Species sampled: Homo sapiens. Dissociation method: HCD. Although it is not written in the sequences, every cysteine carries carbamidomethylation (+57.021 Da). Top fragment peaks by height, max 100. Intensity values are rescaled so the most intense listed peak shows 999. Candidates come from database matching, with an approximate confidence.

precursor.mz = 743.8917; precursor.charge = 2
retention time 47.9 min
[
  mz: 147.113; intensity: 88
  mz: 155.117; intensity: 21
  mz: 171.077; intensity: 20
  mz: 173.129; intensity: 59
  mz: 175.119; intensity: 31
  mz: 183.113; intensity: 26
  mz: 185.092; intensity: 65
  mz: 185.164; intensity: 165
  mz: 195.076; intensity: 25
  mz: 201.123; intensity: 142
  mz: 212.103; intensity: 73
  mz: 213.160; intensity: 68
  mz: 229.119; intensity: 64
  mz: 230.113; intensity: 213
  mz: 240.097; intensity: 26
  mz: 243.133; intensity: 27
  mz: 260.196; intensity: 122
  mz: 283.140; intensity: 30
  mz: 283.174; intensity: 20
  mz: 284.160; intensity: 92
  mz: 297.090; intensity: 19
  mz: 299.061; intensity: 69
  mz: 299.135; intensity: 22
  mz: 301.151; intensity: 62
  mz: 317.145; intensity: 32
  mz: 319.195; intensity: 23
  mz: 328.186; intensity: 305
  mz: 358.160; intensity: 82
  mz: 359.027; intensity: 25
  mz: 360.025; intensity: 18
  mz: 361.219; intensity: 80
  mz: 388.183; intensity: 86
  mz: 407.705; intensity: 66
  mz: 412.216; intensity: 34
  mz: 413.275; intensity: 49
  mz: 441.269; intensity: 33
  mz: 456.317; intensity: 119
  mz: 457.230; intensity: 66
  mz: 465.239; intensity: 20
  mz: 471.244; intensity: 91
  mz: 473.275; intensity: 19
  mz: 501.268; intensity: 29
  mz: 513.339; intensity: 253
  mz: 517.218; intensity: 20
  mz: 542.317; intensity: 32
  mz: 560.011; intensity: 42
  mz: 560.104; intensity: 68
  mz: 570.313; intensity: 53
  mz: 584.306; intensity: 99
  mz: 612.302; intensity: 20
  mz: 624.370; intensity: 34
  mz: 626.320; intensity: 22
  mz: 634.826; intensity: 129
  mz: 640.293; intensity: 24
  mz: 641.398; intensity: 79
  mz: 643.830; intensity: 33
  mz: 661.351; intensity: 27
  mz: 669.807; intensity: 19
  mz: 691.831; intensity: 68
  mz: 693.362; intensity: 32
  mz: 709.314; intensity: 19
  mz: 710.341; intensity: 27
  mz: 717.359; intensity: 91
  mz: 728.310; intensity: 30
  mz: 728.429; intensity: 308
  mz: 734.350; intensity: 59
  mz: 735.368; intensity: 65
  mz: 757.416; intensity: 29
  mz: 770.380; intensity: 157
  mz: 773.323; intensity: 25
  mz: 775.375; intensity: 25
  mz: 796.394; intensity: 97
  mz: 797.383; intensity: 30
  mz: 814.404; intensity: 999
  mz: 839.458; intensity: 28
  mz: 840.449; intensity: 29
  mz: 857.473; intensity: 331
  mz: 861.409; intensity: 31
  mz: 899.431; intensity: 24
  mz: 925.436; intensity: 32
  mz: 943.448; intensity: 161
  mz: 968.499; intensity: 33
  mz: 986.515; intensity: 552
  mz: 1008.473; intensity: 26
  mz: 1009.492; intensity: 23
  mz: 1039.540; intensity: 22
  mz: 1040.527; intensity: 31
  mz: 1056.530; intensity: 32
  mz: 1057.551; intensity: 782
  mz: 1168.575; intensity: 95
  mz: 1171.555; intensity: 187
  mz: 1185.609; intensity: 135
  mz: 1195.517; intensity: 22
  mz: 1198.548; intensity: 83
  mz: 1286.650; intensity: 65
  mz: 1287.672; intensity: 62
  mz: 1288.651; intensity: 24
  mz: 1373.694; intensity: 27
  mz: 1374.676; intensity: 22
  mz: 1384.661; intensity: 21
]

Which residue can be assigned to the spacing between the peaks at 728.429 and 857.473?
The residue mass of glutamate (E) is 129.043, which matches the gap of 129.044.

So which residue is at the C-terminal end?
K, lysine.

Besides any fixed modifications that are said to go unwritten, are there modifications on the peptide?
No, none to report.

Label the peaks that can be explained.
147.113 y1; 173.129 a2; 183.113 b2-H2O; 185.164 internal VL-CO; 201.123 b2; 212.103 internal TQ-H2O; 213.160 internal VL; 230.113 internal TQ; 260.196 y2; 283.140 internal QGP; 284.160 b3-H2O; 299.135 internal STQ-H2O; 301.151 internal TQA; 317.145 internal STQ; 388.183 internal STQA; 412.216 b4-H2O; 456.317 y4; 473.275 a5; 501.268 b5; 513.339 y5; 584.306 y11-H2O++; 612.302 b6-H2O; 624.370 y6-NH3; 634.826 y12-H2O++; 641.398 y6; 643.830 y12++; 728.429 y7; 839.458 y8-H2O; 840.449 y8-NH3; 857.473 y8; 968.499 y9-H2O; 986.515 y9; 1039.540 y10-H2O; 1040.527 y10-NH3; 1057.551 y10; 1168.575 y11-NH3; 1185.609 y11; 1286.650 y12; 1373.694 y13

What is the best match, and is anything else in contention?
LSTQAEESQGPVLK
ID confidence: 99%
Other possibilities: none in contention

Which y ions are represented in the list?
y1, y2, y4, y5, y6, y7, y8, y9, y10, y11, y12 and y13.